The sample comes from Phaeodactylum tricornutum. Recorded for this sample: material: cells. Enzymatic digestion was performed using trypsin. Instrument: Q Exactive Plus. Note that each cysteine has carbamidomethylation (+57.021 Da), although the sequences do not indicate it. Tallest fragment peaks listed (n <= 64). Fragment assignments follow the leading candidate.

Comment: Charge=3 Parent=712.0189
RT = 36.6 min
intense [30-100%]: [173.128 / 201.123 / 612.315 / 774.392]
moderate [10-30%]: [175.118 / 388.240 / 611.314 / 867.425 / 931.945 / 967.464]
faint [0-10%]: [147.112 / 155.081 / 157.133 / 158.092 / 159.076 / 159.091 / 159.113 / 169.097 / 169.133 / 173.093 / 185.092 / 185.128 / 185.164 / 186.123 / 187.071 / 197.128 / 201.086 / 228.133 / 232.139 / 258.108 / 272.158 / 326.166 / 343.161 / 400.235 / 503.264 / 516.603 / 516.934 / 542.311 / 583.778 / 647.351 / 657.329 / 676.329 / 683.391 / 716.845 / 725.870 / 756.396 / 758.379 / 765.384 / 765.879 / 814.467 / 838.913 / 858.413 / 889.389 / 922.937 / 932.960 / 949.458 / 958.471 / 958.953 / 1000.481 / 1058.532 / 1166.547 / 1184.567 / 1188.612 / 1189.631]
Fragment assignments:
| m/z | ion |
|---|---|
| 173.128 | a2 |
| 774.392 | y13++ |
| 201.123 | b2 |
| 967.464 | y17++ |
| 867.425 | y15++ |
| 175.118 | y1 |
| 931.945 | y16++ |
| 388.240 | y3 |
| 922.937 | y16-H2O++ |
| 272.158 | b3 |
| 201.086 | int. AE |
| 765.879 | y13-NH3++ |
| 503.264 | y4 |
| 258.108 | int. AEG |
| 173.093 | int. AE-CO |
| 676.329 | y11++ |
| 197.128 | int. PV |
| 958.953 | y17-NH3++ |
| 232.139 | y2 |
| 169.133 | int. PV-CO |
| 187.071 | int. EG |
| 185.128 | int. LA |
| 838.913 | y14++ |
| 725.870 | y12++ |
| 158.092 | y1-NH3 |
| 159.076 | int. EG-CO |
| 157.133 | int. LA-CO |
Peptide: SLAEGEPVEFSIKEDDRGR
Probability correct: 0.99
Mods: none
Chemical formula: C90H144N26O34
Theoretical neutral mass: 2133.0338 Da
Explained intensity: 57%
Bond coverage: 11 of 18
Organism: Phaeodactylum tricornutum
Residues whose order the peaks leave open: S1-L2, E9-D15